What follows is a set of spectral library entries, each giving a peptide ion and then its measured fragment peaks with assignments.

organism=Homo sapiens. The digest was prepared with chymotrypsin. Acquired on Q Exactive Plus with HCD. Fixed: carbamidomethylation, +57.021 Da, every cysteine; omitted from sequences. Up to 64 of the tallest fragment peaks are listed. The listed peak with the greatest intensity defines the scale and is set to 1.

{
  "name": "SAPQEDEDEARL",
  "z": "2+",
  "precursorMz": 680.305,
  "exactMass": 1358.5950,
  "peakList": [[108.492,0.02],[115.087,0.05],[131.081,0.07,"a2"],[159.076,0.04,"b2"],[198.123,0.05,"internal PQ-28"],[226.118,0.24,"internal PQ"],[245.077,0.01,"internal ED"],[288.202,0.02,"y2"],[355.160,0.07,"internal PQE"],[359.240,0.06,"y3"],[470.187,0.05,"internal PQED"],[488.282,0.06,"y4"],[535.722,0.03],[543.737,0.05,"y9-18(2+)"],[544.727,0.06],[552.742,0.03,"y9(2+)"],[583.752,0.02],[592.264,0.04,"y10-18(2+)"],[592.757,0.19,"y10-17(2+)"],[599.229,0.01,"internal PQEDE"],[601.269,1.00,"y10(2+)"],[603.308,0.05,"y5"],[636.785,0.02,"y11(2+)"],[714.249,0.02],[732.351,0.06,"y6"],[843.288,0.01],[847.377,0.13,"y7"],[958.409,0.03,"y8-18"],[976.420,0.31,"y8"],[1086.467,0.02,"y9-18"],[1087.453,0.04,"y9-17"],[1104.478,0.10,"y9"],[1201.532,0.09,"y10"]]
}
ID confidence: firm